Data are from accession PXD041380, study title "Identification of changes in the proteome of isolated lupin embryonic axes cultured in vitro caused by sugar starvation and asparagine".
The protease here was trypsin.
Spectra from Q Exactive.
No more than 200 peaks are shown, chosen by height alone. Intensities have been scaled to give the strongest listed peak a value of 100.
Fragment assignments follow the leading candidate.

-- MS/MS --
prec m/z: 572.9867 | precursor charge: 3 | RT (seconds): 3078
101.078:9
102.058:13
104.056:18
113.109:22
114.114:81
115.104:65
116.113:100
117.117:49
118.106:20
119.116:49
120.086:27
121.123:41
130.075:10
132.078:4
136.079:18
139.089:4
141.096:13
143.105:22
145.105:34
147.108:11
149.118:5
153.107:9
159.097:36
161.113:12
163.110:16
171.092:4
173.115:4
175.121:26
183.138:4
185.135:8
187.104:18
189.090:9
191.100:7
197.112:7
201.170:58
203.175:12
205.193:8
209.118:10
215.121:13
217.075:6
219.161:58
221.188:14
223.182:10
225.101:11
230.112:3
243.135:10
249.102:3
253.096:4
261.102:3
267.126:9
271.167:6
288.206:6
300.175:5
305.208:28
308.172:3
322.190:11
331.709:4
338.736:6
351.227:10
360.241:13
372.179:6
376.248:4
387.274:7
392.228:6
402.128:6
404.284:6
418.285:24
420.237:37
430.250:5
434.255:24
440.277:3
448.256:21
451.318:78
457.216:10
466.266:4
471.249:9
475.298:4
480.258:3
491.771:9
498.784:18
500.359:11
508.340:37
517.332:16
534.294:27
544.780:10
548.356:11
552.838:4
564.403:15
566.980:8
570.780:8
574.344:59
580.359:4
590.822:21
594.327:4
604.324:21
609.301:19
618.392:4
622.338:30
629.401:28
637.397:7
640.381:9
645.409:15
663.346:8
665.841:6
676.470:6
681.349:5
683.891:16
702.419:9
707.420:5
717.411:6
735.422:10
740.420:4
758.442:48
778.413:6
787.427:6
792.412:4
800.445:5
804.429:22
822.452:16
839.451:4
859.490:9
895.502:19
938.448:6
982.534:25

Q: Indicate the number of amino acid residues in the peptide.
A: A total of 12 residues.

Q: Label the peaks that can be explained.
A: 113.109 reporter ion, 114.114 reporter ion, 115.104 reporter ion, 116.113 reporter ion, 117.117 reporter ion, 118.106 reporter ion, 119.116 reporter ion, 175.121 y1, 288.206 y2, 372.179 EEL internal, 387.274 y3, 434.255 b1, 448.256 y7 2+, 471.249 b6-H2O 2+, 480.258 b6 2+, 491.771 y8 2+, 500.359 y4, 544.780 b7 2+, 566.980 p-H2O 3+, 604.324 b3-H2O, 609.301 b8 2+, 622.338 b3, 629.401 y5, 665.841 b9 2+, 717.411 b4-H2O, 735.422 b4, 758.442 y6, 822.452 b5, 895.502 y7, 982.534 y8

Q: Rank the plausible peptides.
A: (itraq8)-ETSISHEELVLR (prob. 0.99)

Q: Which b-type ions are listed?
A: b1, b3, b4, b5, b6, b7, b8 and b9.

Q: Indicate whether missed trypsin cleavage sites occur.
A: Zero.

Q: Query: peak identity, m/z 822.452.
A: The annotation at m/z 822.452 is b5, which stands for the first 5 residues (ETSIS), charge 1+.